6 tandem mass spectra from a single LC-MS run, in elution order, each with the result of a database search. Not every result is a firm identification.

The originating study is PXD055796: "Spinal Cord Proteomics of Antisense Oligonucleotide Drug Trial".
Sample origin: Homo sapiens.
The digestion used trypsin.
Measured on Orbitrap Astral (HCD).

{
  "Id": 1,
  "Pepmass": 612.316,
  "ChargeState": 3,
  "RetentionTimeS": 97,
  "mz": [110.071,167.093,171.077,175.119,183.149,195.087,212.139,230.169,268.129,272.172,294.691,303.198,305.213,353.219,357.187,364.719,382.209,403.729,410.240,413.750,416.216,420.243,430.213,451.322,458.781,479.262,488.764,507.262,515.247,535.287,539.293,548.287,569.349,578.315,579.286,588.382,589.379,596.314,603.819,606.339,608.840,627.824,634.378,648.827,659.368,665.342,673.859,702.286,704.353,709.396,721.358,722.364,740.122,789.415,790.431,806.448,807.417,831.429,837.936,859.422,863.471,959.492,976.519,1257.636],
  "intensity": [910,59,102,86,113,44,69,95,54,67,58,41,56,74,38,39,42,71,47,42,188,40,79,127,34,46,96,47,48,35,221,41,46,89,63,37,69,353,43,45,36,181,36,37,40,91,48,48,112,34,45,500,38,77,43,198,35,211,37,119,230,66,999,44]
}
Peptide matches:
1) [TMTpro]-DGTSGHP[Oxidation]GPIGPP[Oxidation]GPR, probability 70%
Peak identities:
175.119: y1
272.172: y2
539.293: y5
596.314: y6
709.396: y7
806.448: y8
403.729: y8(2+)
863.471: y9
976.519: y10
488.764: y10(2+)
1257.636: y13
420.243: b1
578.315: b3
665.342: b4
722.364: b5
859.422: b6
430.213: b6(2+)
515.247: b8(2+)
648.827: b11(2+)
579.286: y6-17
959.492: y10-17
704.353: b5-18
831.429: a6
167.093: int. GH-28
171.077: int. P[Oxidation]G
195.087: int. GH
268.129: int. P[Oxidation]GP
535.287: int. P[Oxidation]GPIGP
110.071: Imm-H
305.213: whole tag

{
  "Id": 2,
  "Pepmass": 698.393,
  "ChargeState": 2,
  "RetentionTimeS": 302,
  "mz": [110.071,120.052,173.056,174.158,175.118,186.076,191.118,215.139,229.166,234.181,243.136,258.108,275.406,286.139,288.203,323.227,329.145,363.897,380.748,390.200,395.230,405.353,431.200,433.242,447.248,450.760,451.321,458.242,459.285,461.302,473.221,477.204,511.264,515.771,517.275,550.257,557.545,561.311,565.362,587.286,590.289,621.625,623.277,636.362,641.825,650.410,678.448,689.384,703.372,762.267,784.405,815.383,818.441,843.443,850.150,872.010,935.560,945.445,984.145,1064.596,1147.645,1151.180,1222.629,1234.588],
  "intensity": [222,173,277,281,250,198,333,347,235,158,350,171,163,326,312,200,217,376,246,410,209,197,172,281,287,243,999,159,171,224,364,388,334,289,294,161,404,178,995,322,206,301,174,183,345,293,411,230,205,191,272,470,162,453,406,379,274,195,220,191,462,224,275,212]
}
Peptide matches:
1) IEFAEQINK[TMTpro], probability 99%
Peak identities:
451.321: y1
565.362: y2
678.448: y3
935.560: y5
243.136: b2
390.200: b3
590.289: b5
215.139: a2
689.384: precursor-18(2+)
329.145: int. AEQ

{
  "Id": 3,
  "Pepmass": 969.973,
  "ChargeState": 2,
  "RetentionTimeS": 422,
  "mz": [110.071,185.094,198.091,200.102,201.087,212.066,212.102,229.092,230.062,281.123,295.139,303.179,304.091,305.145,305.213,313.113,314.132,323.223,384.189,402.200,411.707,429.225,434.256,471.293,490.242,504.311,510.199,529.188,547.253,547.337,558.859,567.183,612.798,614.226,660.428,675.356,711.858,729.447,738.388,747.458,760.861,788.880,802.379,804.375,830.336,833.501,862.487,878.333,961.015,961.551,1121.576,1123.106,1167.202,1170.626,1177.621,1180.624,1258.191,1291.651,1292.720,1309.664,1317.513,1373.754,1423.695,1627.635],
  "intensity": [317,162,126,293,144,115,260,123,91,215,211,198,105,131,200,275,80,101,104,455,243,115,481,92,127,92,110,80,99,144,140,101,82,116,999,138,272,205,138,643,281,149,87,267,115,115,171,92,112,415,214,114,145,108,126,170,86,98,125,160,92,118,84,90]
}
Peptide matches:
1) [TMTpro]-EILSVDC[Carbamidomethyl]STNNPSQA, probability 99%
Peak identities:
305.145: y3
402.200: y4
434.256: b1
547.337: b2
660.428: b3
747.458: b4
961.551: b6
1121.576: b7
1309.664: b9
1423.695: b10
200.102: y2-18
201.087: y2-17
384.189: y4-18
729.447: b4-18
1291.651: b9-18
305.213: whole tag

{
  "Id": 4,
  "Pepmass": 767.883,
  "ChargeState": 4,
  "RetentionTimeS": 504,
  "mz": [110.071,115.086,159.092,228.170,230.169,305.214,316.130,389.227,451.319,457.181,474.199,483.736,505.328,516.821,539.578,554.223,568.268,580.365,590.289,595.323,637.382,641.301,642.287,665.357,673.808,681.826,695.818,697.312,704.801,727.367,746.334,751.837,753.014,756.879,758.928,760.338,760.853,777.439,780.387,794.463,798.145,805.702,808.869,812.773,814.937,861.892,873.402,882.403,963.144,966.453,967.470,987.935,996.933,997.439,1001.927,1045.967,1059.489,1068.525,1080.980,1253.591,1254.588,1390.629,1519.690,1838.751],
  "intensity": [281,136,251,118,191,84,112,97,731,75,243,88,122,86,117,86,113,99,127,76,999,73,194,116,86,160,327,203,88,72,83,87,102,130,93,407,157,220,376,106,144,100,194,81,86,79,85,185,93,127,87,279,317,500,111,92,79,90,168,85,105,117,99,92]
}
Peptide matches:
1) [TMTpro]-TVC[Carbamidomethyl]DWETGHEPFN[Deamidated]DPALRGEK[TMTpro] selected as M+1, probability 80%
2) [TMTpro]-TVC[Carbamidomethyl]DWETGHEPFNDPALRGEK[TMTpro] selected as M+2, probability 10%
Peak identities (first sequence):
451.319: y1
580.365: y2
637.382: y3
505.328: b2
665.357: b3
780.387: b4
966.453: b5
1253.591: b8
1390.629: b9
695.818: b9(2+)
1519.690: b10
760.338: b10(2+)
808.869: b11(2+)
882.403: b12(2+)
997.439: b14(2+)
1045.967: b15(2+)
873.402: b12-18(2+)
316.130: int. WE
474.199: int. WETG
110.071: Imm-H
159.092: Imm-W
305.214: whole tag
1254.588: b8 iso1

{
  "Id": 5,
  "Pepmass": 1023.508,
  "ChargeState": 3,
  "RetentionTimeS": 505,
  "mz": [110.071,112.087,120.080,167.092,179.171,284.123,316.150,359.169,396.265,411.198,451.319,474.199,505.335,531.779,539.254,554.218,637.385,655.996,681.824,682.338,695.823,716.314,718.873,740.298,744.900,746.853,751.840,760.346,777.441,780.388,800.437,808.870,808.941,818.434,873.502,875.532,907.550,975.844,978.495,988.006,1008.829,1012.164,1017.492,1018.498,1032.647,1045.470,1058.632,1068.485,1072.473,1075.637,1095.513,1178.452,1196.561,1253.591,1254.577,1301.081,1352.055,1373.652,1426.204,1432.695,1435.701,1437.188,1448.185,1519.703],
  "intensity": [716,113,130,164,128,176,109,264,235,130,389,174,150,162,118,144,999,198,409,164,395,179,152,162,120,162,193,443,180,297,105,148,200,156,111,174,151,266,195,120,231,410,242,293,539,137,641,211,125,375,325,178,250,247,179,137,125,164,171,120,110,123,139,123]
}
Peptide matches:
1) [TMTpro]-TVC[Carbamidomethyl]DWETGHEPFN[Deamidated]DPALRGEK[TMTpro] selected as M+1, probability 75%
2) [TMTpro]-TVC[Carbamidomethyl]DWETGHEPFNDPALRGEK[TMTpro] selected as M+2, probability 10%
Peak identities (first sequence):
451.319: y1
637.385: y3
505.335: b2
780.388: b4
1095.513: b6
1196.561: b7
1253.591: b8
695.823: b9(2+)
1519.703: b10
760.346: b10(2+)
808.870: b11(2+)
978.495: y15-17(2+)
1072.473: b16-18(2+)
1017.492: precursor-17(3+)
284.123: int. DPA
474.199: int. WETG
110.071: Imm-H
112.087: Imm-R-17
120.080: Imm-F

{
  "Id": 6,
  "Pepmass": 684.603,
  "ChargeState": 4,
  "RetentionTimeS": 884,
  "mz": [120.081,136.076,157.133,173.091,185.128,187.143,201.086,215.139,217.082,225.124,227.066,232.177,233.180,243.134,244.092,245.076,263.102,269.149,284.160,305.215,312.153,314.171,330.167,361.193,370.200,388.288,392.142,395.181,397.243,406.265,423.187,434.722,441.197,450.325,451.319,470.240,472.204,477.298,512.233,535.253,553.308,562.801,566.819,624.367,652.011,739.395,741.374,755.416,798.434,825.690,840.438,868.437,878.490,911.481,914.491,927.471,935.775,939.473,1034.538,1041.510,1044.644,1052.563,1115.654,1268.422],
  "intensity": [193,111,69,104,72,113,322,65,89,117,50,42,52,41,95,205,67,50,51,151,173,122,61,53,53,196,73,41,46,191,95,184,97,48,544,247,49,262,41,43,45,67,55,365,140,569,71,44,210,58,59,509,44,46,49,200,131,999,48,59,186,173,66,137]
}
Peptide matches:
1) [TMTpro]-TAFDEAIAELDTLNEDS[Dehydrated]YK[TMTpro], probability 45%
2) [TMTpro]-TAFDEAIAELDTLNED[Dehydrated]SYK[TMTpro], probability 40%
Peak identities (first sequence):
451.319: y1
798.434: y4
927.471: y5
1041.510: y6
406.265: b1
477.298: b2
624.367: b3
739.395: b4
868.437: b5
939.473: b6
1052.563: b7
1034.538: b7-18
840.438: a5
911.481: a6
157.133: int. AI-28
173.091: int. EA-28
185.128: int. AI
187.143: int. TL-28
201.086: int. EA
215.139: int. TL
217.082: int. DT
225.124: int. EL-18
227.066: int. DE-18
243.134: int. EL
244.092: int. NE
245.076: int. DE
263.102: int. FD
312.153: int. LDT-18
314.171: int. EAI
330.167: int. LDT
392.142: int. FDE
472.204: int. LNED
120.081: Imm-F
136.076: Imm-Y
305.215: whole tag